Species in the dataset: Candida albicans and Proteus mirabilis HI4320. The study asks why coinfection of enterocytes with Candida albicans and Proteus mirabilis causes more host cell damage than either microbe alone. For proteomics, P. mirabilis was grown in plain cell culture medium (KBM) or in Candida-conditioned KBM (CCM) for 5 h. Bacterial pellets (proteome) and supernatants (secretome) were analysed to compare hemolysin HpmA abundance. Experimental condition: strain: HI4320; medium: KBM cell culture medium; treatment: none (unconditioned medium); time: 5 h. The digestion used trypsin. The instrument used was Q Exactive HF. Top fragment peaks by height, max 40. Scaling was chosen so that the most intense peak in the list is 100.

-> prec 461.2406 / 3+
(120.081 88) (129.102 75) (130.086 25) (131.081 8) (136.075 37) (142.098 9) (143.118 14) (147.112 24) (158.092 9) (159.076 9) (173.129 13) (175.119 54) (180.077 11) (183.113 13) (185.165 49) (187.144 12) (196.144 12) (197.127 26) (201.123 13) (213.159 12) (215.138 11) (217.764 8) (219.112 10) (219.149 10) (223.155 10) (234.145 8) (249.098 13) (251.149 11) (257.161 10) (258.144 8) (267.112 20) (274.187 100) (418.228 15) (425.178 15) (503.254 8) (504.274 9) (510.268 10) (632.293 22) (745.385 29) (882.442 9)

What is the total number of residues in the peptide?
Residue count: 12.

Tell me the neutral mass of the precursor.
1380.700 Da, obtained as 3 × (m/z − 1.00728).

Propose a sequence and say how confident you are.
1) VLSAEHIENDVR | 0.99

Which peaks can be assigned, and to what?
| m/z | ion |
|---|---|
| 158.09 | y1-NH3 |
| 175.12 | y1 |
| 185.17 | a2 |
| 213.16 | b2 |
| 257.16 | y2-NH3 |
| 274.19 | y2 |
| 425.18 | internal-SAEH |
| 503.25 | y4 |
| 632.29 | y5 |
| 745.39 | y6 |
| 882.44 | y7 |

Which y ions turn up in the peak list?
y1, y2, y4, y5, y6 and y7.